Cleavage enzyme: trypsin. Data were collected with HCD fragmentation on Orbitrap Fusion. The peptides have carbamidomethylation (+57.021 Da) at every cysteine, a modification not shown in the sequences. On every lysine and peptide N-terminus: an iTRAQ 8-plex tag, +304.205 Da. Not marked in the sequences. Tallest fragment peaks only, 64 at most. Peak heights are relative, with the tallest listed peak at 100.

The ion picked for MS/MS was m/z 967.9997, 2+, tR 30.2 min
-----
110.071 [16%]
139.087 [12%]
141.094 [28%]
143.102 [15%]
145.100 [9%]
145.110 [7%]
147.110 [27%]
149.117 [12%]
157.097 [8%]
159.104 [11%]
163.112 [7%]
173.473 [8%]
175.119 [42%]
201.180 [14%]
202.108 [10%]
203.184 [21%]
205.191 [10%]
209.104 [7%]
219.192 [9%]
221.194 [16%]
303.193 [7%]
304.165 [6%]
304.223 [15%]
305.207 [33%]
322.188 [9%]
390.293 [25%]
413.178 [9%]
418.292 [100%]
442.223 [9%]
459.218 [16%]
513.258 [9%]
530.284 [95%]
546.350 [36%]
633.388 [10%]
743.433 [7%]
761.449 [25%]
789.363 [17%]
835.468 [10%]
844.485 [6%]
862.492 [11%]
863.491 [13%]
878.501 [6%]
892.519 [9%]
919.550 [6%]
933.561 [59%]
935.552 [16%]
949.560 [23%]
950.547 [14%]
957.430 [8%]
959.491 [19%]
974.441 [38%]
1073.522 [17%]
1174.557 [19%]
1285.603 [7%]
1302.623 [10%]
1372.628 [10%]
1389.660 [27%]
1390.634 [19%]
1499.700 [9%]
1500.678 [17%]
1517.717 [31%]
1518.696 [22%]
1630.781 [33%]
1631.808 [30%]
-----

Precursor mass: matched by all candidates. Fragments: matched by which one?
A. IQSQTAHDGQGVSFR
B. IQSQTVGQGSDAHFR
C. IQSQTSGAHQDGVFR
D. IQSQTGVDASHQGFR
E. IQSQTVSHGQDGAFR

Best fit: B

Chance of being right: 0.99
Fragment ions:
H immonium 110.071
internal VG 157.097
y1 175.119
internal AH 209.104
y2 322.188
b1 418.292
y3-NH3 442.223
y8^2+ 459.218
y4-NH3 513.258
y4 530.284
b2 546.350
b3 633.388
b4-H2O 743.433
b4 761.449
y7 789.363
b5-H2O 844.485
b5 862.492
y9-NH3 957.430
parent-NH3^2+ 959.491
y9 974.441
y10 1073.522
y11 1174.557
y12-NH3 1285.603
y12 1302.623
y13-NH3 1372.628
y13 1389.660
y14-H2O 1499.700
y14-NH3 1500.678
y14 1517.717